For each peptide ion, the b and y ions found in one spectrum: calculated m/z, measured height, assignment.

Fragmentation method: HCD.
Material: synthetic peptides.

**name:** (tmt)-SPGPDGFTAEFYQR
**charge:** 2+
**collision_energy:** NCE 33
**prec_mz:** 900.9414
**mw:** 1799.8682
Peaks
'175.119': 220 [y1]
'303.178': 40 [y2]
'317.202': 999 [b1]
'466.241': 50 [y3]
'471.276': 110 [b3]
'613.309': 210 [y4]
'665.807': 60 [y11^2+]
'683.356': 350 [b5]
'694.318': 30 [y12^2+]
'740.378': 40 [b6]
'742.352': 40 [y5]
'742.844': 310 [y13^2+]
'813.389': 70 [y6]
'887.446': 60 [b7]
'914.437': 90 [y7]
'988.494': 30 [b8]
'1059.531': 30 [b9]
'1061.505': 30 [y8]
'1118.526': 370 [y9]
'1188.573': 70 [b10]
'1233.553': 30 [y10]
'1330.606': 40 [y11]
'1335.642': 30 [b11]
'1387.628': 50 [y12]
'1484.680': 190 [y13]
'1498.705': 10 [b12]
'1626.764': 10 [b13]
//

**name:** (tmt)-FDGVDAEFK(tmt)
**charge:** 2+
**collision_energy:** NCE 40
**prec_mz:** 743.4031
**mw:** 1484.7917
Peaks
'376.276': 539 [y1]
'377.239': 300 [b1]
'492.266': 999 [b2]
'523.344': 569 [y2]
'549.287': 410 [b3]
'648.355': 210 [b4]
'652.387': 160 [y3]
'723.424': 559 [y4]
'763.382': 969 [b5]
'834.419': 230 [b6]
'838.451': 200 [y5]
'937.519': 40 [y6]
'963.462': 290 [b7]
'994.541': 230 [y7]
'1109.568': 100 [y8]
//

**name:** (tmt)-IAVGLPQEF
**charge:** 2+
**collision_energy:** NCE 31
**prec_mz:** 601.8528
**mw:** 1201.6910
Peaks
'166.086': 70 [y1]
'295.129': 20 [y2]
'343.254': 40 [b1]
'414.291': 60 [b2]
'423.187': 10 [y3]
'513.360': 90 [b3]
'520.240': 150 [y4]
'570.381': 519 [b4]
'683.465': 999 [b5]
'908.577': 120 [b7]
'1037.619': 30 [b8]
//

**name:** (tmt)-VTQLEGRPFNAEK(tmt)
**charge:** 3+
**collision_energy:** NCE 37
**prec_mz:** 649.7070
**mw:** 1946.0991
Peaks
'329.239': 519 [b1]
'345.703': 10 [y4^2+]
'376.276': 430 [y1]
'419.237': 10 [y5^2+]
'430.286': 190 [b2]
'467.763': 150 [y6^2+]
'505.318': 250 [y2]
'507.301': 569 [b7^2+]
'545.814': 30 [y7^2+]
'555.827': 10 [b8^2+]
'558.345': 539 [b3]
'574.325': 999 [y8^2+]
'576.355': 320 [y3]
'629.361': 30 [b9^2+]
'638.846': 110 [y9^2+]
'671.429': 410 [b4]
'686.383': 100 [b10^2+]
'690.398': 360 [y4]
'695.388': 180 [y10^2+]
'721.901': 40 [b11^2+]
'759.417': 180 [y11^2+]
'786.423': 140 [b12^2+]
'800.472': 490 [b5]
'809.941': 939 [y12^2+]
'837.467': 180 [y5]
'857.493': 150 [b6]
'934.520': 819 [y6]
'1013.594': 40 [b7]
'1147.642': 30 [y8]
'1276.685': 20 [y9]
'1389.769': 30 [y10]
'1571.838': 10 [b12]
'1618.875': 30 [y12]
//